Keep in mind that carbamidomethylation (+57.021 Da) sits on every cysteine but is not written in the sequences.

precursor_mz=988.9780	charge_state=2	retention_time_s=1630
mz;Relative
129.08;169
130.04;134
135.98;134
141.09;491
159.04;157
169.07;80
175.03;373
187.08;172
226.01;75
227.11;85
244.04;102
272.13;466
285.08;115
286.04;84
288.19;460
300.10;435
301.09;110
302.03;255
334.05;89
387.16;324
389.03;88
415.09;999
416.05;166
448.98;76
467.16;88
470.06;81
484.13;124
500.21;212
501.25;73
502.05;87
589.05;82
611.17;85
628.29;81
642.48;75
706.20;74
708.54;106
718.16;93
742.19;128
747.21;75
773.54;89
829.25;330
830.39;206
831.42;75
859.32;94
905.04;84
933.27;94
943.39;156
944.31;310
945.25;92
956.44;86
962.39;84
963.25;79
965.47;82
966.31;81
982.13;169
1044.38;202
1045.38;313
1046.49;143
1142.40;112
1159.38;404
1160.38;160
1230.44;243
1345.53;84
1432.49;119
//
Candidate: IWDMSDANTNSNQLVLR (99%)
Modified residues: none; Monoisotopic mass: 1975.9422 Da; Precursor mass error: -0.4 ppm; Explained intensity: 43%; Bonds covered: 10 of 16; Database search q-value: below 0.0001; Protein's organism: Drosophila melanogaster
Peaks accounted for:
- 159.04: Imm-W
- 175.03: y1
- 272.13: a2
- 288.19: y2
- 300.10: b2
- 387.16: y3
- 415.09: b3
- 416.05: b3 13C
- 500.21: y4
- 501.25: y4 13C
- 628.29: y5
- 829.25: y7
- 830.39: y7 13C
- 933.27: b8
- 943.39: y8
- 1044.38: y9

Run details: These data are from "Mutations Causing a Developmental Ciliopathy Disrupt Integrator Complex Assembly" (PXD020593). The study covers Drosophila melanogaster and Homo sapiens. The proteins underwent trypsin digestion. The data come from Orbitrap Fusion. Fragments were measured at unit resolution, so match them within 0.5 m/z.